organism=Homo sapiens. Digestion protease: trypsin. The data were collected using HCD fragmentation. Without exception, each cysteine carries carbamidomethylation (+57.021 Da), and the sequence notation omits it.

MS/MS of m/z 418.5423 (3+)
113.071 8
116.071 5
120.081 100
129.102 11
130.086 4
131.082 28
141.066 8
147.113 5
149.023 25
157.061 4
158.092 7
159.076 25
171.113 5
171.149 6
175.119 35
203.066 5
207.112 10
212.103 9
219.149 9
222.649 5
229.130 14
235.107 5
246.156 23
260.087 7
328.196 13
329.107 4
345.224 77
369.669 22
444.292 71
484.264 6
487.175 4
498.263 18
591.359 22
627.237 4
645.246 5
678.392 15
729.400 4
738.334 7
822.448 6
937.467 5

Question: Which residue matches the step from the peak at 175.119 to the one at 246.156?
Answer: The gap equals 71.037 and corresponds to alanine (A), which has a residue mass of 71.037.

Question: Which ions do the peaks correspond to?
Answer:
mz,ion
120.08,immonium F
131.08,a2
141.07,b2-H2O
158.09,y1-NH3
159.08,b2
171.11,internal-VA
175.12,y1
203.07,internal-SD
207.11,internal-SF-CO
212.10,b3-H2O
222.65,y4²⁺
229.13,y2-NH3
235.11,internal-SF
246.16,y2
260.09,internal-SDG
328.20,y3-NH3
345.22,y3
444.29,y4
591.36,y5
645.25,b8-H2O
678.39,y6
822.45,y8
937.47,y9

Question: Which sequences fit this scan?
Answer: ASASDGSSFVVAR (0.99)

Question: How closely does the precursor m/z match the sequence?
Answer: The m/z should be 418.5422 in theory, so the error is +0.2 ppm.

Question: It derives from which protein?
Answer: Golgi-associated plant pathogenesis-related protein 1 (GLIPR2, Q9H4G4), residues 120 to 132.